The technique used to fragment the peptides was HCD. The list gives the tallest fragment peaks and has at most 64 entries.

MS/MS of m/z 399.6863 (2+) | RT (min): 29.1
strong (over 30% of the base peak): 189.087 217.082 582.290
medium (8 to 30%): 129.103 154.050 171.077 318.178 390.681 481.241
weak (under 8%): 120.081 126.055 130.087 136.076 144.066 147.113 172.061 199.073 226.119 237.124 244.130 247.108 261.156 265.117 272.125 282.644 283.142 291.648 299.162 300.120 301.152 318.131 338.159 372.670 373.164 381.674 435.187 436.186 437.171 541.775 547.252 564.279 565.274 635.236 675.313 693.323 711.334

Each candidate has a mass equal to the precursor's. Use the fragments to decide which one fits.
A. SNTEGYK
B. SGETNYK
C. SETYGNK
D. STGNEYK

C fits best. Matched fragment ions of the b and y series: 2 for A, 2 for B, 9 for C and 3 for D.

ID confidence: 0.99
Annotation: 129.103 y1-H2O, 130.087 y1-NH3, 136.076 immonium Y, 147.113 y1, 189.087 a2, 199.073 b2-H2O, 217.082 b2, 237.124 internal TY-CO, 244.130 y2-NH3, 247.108 internal TY-H2O, 261.156 y2, 265.117 internal TY, 282.644 y5-H2O++, 291.648 y5++, 300.120 b3-H2O, 301.152 y3-NH3, 318.131 b3, 318.178 y3, 390.681 p-H2O++, 436.186 internal TYGN, 481.241 y4, 564.279 y5-H2O, 582.290 y5, 635.236 b6-NH3, 693.323 y6-H2O, 711.334 y6